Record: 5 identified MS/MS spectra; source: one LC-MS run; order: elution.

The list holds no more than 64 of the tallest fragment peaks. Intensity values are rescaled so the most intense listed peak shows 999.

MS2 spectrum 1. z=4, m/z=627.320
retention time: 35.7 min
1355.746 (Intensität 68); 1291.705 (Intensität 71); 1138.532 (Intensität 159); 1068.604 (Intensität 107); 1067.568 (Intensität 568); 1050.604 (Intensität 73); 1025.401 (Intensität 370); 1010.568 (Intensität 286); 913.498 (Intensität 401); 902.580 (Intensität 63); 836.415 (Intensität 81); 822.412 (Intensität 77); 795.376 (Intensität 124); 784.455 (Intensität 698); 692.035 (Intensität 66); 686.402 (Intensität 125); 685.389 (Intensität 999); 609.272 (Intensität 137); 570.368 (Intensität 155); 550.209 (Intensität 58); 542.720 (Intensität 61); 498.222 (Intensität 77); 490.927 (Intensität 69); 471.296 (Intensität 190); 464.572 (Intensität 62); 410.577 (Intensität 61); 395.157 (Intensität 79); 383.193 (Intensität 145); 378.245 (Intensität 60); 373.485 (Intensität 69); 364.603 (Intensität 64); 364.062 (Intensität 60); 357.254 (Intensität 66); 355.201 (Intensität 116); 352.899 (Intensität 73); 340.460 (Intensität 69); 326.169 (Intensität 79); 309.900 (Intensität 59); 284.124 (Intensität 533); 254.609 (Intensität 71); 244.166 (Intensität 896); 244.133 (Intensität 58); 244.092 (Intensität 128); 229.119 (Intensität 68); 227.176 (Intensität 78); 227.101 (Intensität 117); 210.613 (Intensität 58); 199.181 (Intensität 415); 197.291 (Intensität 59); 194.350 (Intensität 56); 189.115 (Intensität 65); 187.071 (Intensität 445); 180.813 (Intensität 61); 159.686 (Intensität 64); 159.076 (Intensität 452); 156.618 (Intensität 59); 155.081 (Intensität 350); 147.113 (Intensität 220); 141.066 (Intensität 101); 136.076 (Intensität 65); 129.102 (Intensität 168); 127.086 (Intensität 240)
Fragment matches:
  147.113 y1
  244.166 y2
  357.254 y3
  471.296 y4
  570.368 y5
  685.389 y6
  784.455 y7
  913.498 y8
  129.102 y1-H2O
  244.092 internal GEG
Best hit: (carb)-MPKFSMPGFKGEGREVDVNLPK 90%
Calculated monoisotopic mass: 2505.2508 Da; Species: Homo sapiens; Precursor neutral mass: 2505.251 Da; Order not shown by the fragments: M1-R14

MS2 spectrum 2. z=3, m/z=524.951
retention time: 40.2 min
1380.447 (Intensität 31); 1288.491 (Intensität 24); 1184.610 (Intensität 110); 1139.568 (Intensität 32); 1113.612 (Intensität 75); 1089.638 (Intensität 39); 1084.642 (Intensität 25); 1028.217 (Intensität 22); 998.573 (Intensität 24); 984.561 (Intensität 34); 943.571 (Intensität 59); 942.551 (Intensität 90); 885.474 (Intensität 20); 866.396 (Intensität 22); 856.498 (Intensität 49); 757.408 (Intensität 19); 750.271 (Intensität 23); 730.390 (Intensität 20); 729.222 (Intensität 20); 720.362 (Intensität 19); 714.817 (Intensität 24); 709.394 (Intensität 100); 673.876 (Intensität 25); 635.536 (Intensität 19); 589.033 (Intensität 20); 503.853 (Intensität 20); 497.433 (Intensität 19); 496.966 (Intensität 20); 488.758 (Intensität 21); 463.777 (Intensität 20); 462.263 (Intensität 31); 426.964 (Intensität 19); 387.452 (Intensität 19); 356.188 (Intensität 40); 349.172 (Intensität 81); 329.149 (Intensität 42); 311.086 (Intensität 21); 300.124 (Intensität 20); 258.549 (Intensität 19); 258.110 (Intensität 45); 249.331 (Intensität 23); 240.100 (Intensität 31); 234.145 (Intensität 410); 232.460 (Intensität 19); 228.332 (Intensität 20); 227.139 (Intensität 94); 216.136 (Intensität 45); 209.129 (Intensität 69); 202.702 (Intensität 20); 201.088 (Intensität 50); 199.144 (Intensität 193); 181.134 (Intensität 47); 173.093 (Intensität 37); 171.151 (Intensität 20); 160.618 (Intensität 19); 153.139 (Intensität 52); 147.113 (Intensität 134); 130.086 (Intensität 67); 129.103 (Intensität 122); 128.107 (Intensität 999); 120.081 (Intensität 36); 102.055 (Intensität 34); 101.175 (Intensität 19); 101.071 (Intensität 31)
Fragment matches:
  147.113 y1
  234.145 y2
  349.172 y3
  462.263 y4
  942.551 y8
  227.139 b2
  356.188 b3
  129.103 y1-H2O
  130.086 y1-NH3
  216.136 y2-H2O
  209.129 b2-H2O
  128.107 a1
  199.144 a2
  173.093 internal AE-CO
  201.088 internal AE
  240.100 internal EQ-H2O
  258.110 internal EQ
  329.149 internal AEQ
  101.071 imm Q
  102.055 imm E
  120.081 imm F
Best hit: (ac)-LAEQFPRQVLDSK 99%
Calculated monoisotopic mass: 1571.8308 Da; Species: Homo sapiens; Precursor neutral mass: 1571.831 Da; Order not shown by the fragments: L1-A2, Q4-F5, P6-V9

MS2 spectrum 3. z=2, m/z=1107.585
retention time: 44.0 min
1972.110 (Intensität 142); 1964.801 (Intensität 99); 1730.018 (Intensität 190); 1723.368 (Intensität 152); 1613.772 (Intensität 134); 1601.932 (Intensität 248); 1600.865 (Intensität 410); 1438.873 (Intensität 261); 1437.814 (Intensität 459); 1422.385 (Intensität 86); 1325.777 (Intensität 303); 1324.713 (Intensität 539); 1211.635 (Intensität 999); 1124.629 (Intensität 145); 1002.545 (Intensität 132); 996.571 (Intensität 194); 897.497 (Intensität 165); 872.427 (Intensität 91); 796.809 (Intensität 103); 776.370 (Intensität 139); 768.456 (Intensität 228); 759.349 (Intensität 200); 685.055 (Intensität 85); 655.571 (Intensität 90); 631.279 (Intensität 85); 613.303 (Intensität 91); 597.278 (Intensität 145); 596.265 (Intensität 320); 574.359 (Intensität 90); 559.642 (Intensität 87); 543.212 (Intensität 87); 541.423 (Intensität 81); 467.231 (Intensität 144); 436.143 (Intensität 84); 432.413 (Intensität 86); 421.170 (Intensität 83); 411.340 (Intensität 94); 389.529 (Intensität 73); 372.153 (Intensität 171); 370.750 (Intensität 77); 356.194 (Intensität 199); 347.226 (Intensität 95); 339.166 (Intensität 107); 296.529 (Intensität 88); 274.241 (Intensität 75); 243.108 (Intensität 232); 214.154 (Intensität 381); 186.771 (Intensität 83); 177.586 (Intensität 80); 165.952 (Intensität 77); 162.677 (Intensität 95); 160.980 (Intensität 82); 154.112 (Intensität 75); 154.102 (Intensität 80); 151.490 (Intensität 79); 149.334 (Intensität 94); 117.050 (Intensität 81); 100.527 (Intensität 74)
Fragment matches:
  347.226 y3
  574.359 y5
  1211.635 y11
  1324.713 y12
  1437.814 y13
  1600.865 y14
  356.194 b3
  613.303 b5
  776.370 b6
  1002.545 b8
  339.166 b3-NH3
  467.231 b4-NH3
  596.265 b5-NH3
  872.427 b7-NH3
  214.154 a2
  243.108 internal NQ
  372.153 internal NQE
  421.170 internal QEY
Best hit: QINQEYLISQVEGHQVSLK via the M+1 peak 90%
Calculated monoisotopic mass: 2212.1488 Da; Species: Homo sapiens; Precursor neutral mass: 2213.155 Da (M+1 peak); Order not shown by the fragments: Q1-N3, Q4-E5, S9-H14, Q15-V16, S17-K19

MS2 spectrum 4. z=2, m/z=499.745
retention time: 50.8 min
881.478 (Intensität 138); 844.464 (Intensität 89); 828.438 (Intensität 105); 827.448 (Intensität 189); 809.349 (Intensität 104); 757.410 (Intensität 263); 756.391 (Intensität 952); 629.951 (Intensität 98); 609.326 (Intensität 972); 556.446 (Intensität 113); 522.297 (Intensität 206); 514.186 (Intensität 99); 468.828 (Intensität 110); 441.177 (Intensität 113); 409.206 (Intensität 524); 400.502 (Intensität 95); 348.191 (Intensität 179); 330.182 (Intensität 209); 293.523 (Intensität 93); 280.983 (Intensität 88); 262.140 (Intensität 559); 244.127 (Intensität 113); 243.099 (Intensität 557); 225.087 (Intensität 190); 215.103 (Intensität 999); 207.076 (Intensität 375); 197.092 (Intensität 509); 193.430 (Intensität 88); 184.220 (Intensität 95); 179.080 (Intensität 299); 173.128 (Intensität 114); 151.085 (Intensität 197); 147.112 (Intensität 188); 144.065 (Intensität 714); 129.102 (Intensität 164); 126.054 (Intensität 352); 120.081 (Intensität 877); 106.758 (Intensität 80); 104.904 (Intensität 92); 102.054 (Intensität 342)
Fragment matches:
  147.112 y1
  262.140 y2
  409.206 y3
  522.297 y4
  609.326 y5
  756.391 y6
  243.099 b2
  129.102 y1-H2O
  244.127 y2-H2O
  225.087 b2-H2O
  144.065 a1
  215.103 a2
  330.182 internal FSL-H2O
  348.191 internal FSL
  102.054 imm E
  120.081 imm F
Best hit: (ac)-EAFSLFDK 99%
Calculated monoisotopic mass: 997.4757 Da; Precursor neutral mass: 997.475 Da; Order not shown by the fragments: E1-A2

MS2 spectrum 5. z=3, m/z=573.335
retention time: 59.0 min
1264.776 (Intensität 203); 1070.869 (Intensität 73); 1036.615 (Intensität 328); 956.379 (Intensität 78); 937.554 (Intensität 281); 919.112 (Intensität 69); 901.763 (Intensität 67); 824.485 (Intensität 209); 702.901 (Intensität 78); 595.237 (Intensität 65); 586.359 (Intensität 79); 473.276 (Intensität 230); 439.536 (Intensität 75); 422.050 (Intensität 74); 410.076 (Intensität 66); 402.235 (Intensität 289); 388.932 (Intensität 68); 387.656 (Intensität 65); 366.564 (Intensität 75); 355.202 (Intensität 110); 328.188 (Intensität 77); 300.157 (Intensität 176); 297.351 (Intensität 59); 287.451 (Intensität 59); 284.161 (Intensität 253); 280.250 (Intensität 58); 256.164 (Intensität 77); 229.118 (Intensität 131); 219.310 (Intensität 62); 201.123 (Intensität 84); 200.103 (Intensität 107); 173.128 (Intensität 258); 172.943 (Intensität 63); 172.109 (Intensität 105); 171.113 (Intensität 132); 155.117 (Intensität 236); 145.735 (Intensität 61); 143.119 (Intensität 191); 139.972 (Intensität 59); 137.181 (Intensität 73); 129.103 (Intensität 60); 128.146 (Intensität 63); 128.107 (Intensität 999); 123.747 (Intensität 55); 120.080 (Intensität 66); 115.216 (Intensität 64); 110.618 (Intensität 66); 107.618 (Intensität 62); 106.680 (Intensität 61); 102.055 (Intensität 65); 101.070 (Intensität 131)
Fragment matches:
  402.235 y4
  473.276 y5
  586.359 y6
  937.554 y9
  1036.615 y10
  284.161 b2
  355.202 b3
  129.103 y1-H2O
  128.107 a1
  256.164 a2
  143.119 internal AV-CO
  171.113 internal AV
  172.109 internal QA-CO
  200.103 internal QA
  201.123 internal VE-CO
  229.118 internal VE
  300.157 internal AVE
  328.188 internal VEV
  101.070 imm Q
  102.055 imm E
Best hit: (ac)-LQAVEVVITHLAPGTK 90%
Calculated monoisotopic mass: 1716.9774 Da; Species: Homo sapiens; Precursor neutral mass: 1716.983 Da; Order not shown by the fragments: L1-Q2, V4-V6, I8-H10, P13-K16

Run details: The sample was obtained from Homo sapiens. The proteins underwent trypsin digestion. How were the ions fragmented? By HCD.